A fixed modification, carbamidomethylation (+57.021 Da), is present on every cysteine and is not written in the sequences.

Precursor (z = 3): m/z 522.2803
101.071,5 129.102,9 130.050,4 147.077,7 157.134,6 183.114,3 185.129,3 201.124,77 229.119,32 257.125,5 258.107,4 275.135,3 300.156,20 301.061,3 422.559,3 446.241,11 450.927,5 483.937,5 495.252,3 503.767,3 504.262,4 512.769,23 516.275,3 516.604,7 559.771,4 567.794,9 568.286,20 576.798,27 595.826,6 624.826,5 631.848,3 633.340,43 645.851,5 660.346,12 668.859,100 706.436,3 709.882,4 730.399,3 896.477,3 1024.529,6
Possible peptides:
1. DLALQGAKERAHQQ: 99%
Molecular formula: C65H109N23O22
Theoretical neutral mass: 1563.8118 Da
Precursor error: +4.7 ppm
Explained intensity: 90%
Cleavages seen: 8 of 13
Stretches of unproven order: G6-A7, K8-H12
Peak assignments: 101.07 (imm(Q)) | 130.05 (y1-NH3) | 147.08 (y1) | 157.13 (internal LA-CO) | 185.13 (internal LA) | 201.12 (a2) | 229.12 (b2) | 257.13 (y2-H2O) | 258.11 (y2-NH3) | 275.14 (y2) | 300.16 (b3) | 446.24 (y12 3+) | 483.94 (y13 3+) | 503.77 (y9-H2O 2+) | 512.77 (y9 2+) | 516.28 (precursor-H2O 3+) | 516.60 (precursor-NH3 3+) | 567.79 (y10-H2O 2+) | 568.29 (y10-NH3 2+) | 576.80 (y10 2+) | 624.83 (y11-NH3 2+) | 633.34 (y11 2+) | 645.85 (b12 2+) | 660.35 (y12-NH3 2+) | 668.86 (y12 2+) | 709.88 (b13 2+) | 896.48 (y7) | 1024.53 (y9)

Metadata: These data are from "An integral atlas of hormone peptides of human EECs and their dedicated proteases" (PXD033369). The sample is from Homo sapiens. Recorded for this sample: genotype: wild type. Was there a digestion step? No, the peptides were measured without protease treatment. Instrument used: Orbitrap Exploris 480.